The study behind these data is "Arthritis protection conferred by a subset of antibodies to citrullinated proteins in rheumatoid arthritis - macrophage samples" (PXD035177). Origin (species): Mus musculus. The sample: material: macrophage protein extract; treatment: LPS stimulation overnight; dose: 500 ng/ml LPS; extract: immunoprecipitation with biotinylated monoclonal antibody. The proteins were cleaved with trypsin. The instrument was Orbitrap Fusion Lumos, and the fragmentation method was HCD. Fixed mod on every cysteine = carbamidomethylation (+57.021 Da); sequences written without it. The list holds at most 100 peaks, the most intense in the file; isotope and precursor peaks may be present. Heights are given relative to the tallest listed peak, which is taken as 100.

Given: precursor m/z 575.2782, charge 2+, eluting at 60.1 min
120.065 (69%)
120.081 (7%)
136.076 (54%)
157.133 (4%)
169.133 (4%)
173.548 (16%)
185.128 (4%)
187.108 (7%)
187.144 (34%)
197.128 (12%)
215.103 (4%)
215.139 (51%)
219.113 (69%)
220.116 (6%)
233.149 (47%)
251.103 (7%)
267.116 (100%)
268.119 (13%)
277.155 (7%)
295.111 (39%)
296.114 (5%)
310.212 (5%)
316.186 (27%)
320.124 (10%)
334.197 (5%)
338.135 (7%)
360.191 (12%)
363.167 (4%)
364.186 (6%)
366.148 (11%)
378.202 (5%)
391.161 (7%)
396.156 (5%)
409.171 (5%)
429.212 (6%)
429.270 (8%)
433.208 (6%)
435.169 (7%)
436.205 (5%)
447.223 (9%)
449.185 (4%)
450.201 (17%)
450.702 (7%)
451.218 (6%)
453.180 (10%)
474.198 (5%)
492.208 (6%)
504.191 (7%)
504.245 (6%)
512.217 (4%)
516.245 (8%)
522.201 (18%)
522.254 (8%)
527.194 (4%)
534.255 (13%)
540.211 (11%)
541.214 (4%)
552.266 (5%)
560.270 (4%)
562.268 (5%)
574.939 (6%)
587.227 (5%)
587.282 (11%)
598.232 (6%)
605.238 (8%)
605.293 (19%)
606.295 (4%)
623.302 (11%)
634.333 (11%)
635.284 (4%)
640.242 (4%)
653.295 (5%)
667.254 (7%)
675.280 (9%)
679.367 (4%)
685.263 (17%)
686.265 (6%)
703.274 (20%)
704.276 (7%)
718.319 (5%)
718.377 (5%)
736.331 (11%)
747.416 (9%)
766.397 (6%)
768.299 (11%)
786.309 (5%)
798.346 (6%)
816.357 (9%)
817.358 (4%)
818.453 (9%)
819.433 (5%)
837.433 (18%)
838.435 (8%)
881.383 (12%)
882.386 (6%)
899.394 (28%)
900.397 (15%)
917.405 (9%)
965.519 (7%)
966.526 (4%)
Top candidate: YMASSYLTLT [99%]
Chemical formula: C52H80N10O17S; Share of listed intensity explained: 59%; Cleavages seen: 8 of 9; Precursor neutral mass: 1148.542 Da; Cleavage: one end was not made by the enzyme
Fragment assignments:
267.116	a2+
120.065	y1+
136.076	Y immonium
215.139	y2-H2O+
233.149	y2+
295.111	b2+
899.394	b8-H2O+
316.186	y3-H2O+
703.274	b6+
837.433	y8-H2O+
522.201	b5-H2O+
685.263	b6-H2O+
900.397	b8-H2O+ 13C
268.119	a2+ 13C
360.191	internal YLT-H2O
366.148	b3+
540.211	b5+
453.180	b4+
320.124	internal SSY-H2O
816.357	b7+
917.405	b8+
675.280	a6+
838.435	y8-H2O+ 13C
429.270	y4-H2O+
704.276	b6+ 13C
338.135	internal SSY
435.169	b4-H2O+
251.103	internal SY
277.155	internal YL
686.265	b6-H2O+ 13C
798.346	b7-H2O+
364.186	internal SYL
451.218	internal SSYL
766.397	y7-H2O+
409.171	internal ASSY
296.114	b2+ 13C
378.202	internal YLT
334.197	y3+
817.358	b7+ 13C
512.217	a5+
541.214	b5+ 13C
679.367	y6-H2O+